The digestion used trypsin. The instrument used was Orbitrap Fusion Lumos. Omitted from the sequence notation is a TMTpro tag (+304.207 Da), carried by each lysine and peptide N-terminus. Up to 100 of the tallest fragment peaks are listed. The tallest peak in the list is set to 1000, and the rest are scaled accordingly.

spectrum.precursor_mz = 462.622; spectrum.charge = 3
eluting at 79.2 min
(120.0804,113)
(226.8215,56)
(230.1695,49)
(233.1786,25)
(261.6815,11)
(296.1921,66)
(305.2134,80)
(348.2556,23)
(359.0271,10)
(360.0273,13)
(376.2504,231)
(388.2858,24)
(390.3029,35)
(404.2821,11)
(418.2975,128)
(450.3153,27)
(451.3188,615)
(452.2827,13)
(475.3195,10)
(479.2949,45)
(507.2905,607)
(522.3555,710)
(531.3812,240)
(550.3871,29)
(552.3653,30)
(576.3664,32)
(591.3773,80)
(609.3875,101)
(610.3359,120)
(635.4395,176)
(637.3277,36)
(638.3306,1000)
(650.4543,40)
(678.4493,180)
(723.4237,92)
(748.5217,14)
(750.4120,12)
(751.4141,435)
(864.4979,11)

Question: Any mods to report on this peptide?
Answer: No reportable modification.

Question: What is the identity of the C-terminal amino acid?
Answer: K, lysine.

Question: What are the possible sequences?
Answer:
  AMMLLAK [99%]

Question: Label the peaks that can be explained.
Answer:
- 261.68: y2++
- 305.21: whole tag
- 348.26: a1
- 376.25: b1
- 451.32: y1
- 479.29: a2
- 507.29: b2
- 522.36: y2
- 610.34: a3
- 635.44: y3
- 638.33: b3
- 723.42: a4
- 748.52: y4
- 751.41: b4
- 864.50: b5

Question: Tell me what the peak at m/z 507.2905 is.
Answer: The annotation at m/z 507.2905 is b2, which stands for the first 2 residues (AM), charge 1+.

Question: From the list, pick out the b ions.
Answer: b1, b2, b3, b4 and b5.

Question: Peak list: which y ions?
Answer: y1, y2, y3 and y4.